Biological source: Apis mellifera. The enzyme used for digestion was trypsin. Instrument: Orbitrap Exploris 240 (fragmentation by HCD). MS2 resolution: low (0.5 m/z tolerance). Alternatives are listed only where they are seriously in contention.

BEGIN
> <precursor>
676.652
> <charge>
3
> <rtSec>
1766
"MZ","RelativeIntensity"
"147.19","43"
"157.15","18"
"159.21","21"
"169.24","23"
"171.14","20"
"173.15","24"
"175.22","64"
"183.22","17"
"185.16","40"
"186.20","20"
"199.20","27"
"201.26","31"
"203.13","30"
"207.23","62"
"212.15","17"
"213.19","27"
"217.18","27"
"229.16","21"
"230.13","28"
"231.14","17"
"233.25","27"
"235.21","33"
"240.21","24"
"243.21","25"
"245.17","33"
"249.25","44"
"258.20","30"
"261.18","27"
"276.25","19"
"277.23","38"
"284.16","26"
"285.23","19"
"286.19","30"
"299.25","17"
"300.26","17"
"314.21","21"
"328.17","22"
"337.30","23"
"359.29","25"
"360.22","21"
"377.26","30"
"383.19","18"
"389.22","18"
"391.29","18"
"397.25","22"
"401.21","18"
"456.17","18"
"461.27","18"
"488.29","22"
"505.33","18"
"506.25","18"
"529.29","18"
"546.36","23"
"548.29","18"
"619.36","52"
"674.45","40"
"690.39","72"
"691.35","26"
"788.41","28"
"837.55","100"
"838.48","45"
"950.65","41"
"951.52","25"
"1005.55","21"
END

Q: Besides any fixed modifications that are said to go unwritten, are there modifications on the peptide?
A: No reportable modification.

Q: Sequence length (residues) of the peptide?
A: Residues: 18.

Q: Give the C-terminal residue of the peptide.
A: Lysine, written K.

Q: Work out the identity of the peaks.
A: y1 at 147.19, a2 at 175.22, b2-H2O at 185.16, b2 at 203.13, y2-H2O at 258.20, y2 at 276.25, b3-H2O at 286.19, y3-H2O at 359.29, y3 at 377.26, b4-H2O at 401.21, y4-NH3 at 488.29, y4 at 505.33, b5 at 548.29, y5 at 619.36, y6 at 690.39, y6 M+1 at 691.35, y7 at 837.55, y7 M+1 at 838.48, y8 at 950.65, y8 M+1 at 951.52

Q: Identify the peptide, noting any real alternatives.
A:
* DSTDETQTSLLFANQTEK - 0.99

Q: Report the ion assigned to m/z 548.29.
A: Ion: b5. m/z: 548.29. Corresponds to the first 5 residues (DSTDE), charge 1+.

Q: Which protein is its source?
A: NADH-cytochrome b5 reductase (413189, A0A7M7R6H5), residues 209 to 226.

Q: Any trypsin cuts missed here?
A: Missed cleavages: none.

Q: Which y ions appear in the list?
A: y1, y2, y3, y4, y5, y6, y7 and y8.